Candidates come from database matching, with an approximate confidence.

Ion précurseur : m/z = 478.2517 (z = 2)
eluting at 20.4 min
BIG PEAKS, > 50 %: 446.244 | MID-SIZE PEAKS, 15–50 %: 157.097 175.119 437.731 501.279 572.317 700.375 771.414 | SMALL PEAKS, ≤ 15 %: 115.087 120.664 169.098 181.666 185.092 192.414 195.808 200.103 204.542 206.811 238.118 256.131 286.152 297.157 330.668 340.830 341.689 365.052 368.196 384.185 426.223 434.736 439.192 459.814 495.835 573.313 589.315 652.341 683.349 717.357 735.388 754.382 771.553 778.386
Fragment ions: 157.097: a(2), 169.098: internal PA, 175.119: y(1), 185.092: b(2), 200.103: internal AQ, 238.118: b(3)-18, 256.131: b(3), 286.152: y(2)-17, 297.157: internal PAQ, 341.689: y(6)-18^2, 368.196: internal PAQA, 384.185: b(4), 426.223: y(8)-17^2, 434.736: y(8)^2, 501.279: y(4), 572.317: y(5), 683.349: y(6)-17, 700.375: y(6), 754.382: y(7)-17, 771.414: y(7)
Sequence: SPAQAPTQR
Assignment confidence: very high
Molecular formula: C39H66N14O14
Theoretical neutral mass: 954.4883 Da
Error: +0.6 ppm
Backbone bonds with an ion: 6 of 8
Source protein: Uncharacterized protein (Rv0184, O07428)
Stretches of unproven order: P6-Q8

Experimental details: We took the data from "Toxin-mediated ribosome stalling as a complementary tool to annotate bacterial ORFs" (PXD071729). The specimen is from Mycobacterium tuberculosis H37Rv. Enzyme used for proteolysis: trypsin. Data were collected on Orbitrap Eclipse.